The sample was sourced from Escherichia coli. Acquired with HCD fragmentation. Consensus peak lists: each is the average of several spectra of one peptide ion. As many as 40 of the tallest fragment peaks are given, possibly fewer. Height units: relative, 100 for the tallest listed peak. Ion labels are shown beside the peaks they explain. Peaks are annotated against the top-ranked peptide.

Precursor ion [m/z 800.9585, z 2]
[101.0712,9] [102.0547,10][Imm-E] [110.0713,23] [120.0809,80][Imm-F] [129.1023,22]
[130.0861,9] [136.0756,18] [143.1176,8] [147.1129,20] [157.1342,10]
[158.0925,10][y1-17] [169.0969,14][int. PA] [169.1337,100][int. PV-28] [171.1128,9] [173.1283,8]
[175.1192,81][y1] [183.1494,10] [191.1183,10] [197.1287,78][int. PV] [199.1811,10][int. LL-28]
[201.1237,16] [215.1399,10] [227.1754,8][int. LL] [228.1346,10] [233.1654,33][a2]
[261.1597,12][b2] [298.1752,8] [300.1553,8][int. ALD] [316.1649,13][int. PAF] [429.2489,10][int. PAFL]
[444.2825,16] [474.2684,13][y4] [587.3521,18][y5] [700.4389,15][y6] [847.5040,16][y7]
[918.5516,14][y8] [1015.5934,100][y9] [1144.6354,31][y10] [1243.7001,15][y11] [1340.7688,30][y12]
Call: FIPVEPAFLLALDR, probability 0.99
Theoretical neutral mass: 1599.9025 Da
Share of listed intensity explained: 77%
Bonds covered: 10 of 13
From protein: DNA recombination protein RmuC (rmuC, P0AG71)
Residues: 314-327
Order not shown by the fragments: F1-I2, A11-D13